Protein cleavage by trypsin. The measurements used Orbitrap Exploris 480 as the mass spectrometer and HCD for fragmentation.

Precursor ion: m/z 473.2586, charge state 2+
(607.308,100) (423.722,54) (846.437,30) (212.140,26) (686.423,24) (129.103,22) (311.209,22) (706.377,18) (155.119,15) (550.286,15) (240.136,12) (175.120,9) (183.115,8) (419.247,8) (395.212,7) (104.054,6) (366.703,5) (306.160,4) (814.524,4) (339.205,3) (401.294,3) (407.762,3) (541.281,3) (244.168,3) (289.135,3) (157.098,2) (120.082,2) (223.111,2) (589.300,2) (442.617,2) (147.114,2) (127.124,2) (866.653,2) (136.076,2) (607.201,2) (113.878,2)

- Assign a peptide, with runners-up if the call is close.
  VGT(-18.01)VGMIMR
Probability correct: 90%

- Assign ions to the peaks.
  175.120 y1, 306.160 y2, 419.247 y3, 550.286 y4, 607.308 y5, 706.377 y6, 395.212 y7^2+, 846.437 y8, 423.722 y8^2+, 157.098 b2, 240.136 b3, 339.205 b4, 289.135 y2-17, 129.103 a2, 212.140 a3, 311.209 a4, 155.119 int(T(-18.01)V-28), 183.115 int(T(-18.01)V), 104.054 imm M

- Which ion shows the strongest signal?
  Peak at m/z 607.308, assigned y5: the last 5 residues (GMIMR), charge 1+.

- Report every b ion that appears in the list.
  b2, b3 and b4.

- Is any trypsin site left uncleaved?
  None.

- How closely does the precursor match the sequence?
  The m/z should be 473.2541 in theory, so the error is +9.6 ppm.